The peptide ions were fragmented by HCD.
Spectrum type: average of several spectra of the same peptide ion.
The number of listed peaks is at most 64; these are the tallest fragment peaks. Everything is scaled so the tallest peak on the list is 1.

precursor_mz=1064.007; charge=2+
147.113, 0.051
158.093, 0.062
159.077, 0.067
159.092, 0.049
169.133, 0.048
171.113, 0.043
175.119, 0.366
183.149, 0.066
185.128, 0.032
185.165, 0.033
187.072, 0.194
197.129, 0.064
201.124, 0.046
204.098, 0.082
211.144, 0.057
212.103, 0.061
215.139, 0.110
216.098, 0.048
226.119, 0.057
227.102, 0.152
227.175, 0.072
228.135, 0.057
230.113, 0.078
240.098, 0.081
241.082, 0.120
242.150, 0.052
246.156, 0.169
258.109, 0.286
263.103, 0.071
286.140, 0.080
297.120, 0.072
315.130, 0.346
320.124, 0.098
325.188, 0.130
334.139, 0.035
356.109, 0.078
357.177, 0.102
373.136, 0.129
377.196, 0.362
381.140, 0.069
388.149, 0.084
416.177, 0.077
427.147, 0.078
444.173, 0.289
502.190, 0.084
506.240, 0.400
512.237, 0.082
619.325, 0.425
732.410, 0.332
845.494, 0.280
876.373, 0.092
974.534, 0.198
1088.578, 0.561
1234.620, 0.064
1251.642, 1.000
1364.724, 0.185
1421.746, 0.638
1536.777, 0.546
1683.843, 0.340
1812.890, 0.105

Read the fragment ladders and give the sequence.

Since the precursor at m/z 1064.007 has charge 2+, its neutral mass is 2125.999 Da.

With water plus a proton (19.018) as the starting point, the y ladder from the C-terminus reads:
y1 175.119: +156.101 = R
y2 246.156: +71.037 = A
y3 377.196: +131.040 = M
y4 506.240: +129.044 = E
y5 619.325: +113.085 = L/I
y6 732.410: +113.085 = L/I
y7 845.494: +113.084 = L/I
y8 974.534: +129.040 = E
y9 1088.578: +114.044 = N
y10 1251.642: +163.064 = Y
y11 1364.724: +113.082 = L/I
y12 1421.746: +57.022 = G
y13 1536.777: +115.031 = D
y14 1683.843: +147.066 = F
y15 1812.890: +129.047 = E
Step from the final y ion to the whole peptide (MH+): 314.12 = residues not identified by this step

From the N-terminus, the b series, with one proton (1.007) as its origin:
b? 187.072: +186.065 = a mass that would fit W, or A + D, or E + G
b? 315.130: +128.058 = Q
b? 444.173: +129.043 = E
b? 876.373: +432.200 = residues not identified by this step

That gives (186.065 Da)QEFDGLYNELLLEMAR; these steps do not settle the rest. L is written for L/I.

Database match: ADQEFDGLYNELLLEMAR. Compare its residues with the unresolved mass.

Gap 186.065 -> AD (186.064)
The whole peptide comes to 2125.999 Da, against 2125.999 measured.

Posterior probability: 0.99
Peaks accounted for: 158.093 [y1-NH3] | 159.077 [a2] | 171.113 [GL internal] | 175.119 [y1] | 187.072 [b2] | 227.175 [LL internal] | 230.113 [QE-CO internal] | 240.098 [QE-H2O internal] | 246.156 [y2] | 258.109 [QE internal] | 263.103 [FD internal] | 286.140 [DGL internal] | 297.120 [b3-H2O] | 315.130 [b3] | 320.124 [FDG internal] | 357.177 [NEL internal] | 373.136 [DQE internal] | 377.196 [y3] | 416.177 [a4] | 427.147 [b4-NH3] | 444.173 [b4] | 506.240 [y4] | 619.325 [y5] | 732.410 [y6] | 845.494 [y7] | 876.373 [b8] | 974.534 [y8] | 1088.578 [y9] | 1234.620 [y10-NH3] | 1251.642 [y10] | 1364.724 [y11] | 1421.746 [y12] | 1536.777 [y13] | 1683.843 [y14] | 1812.890 [y15]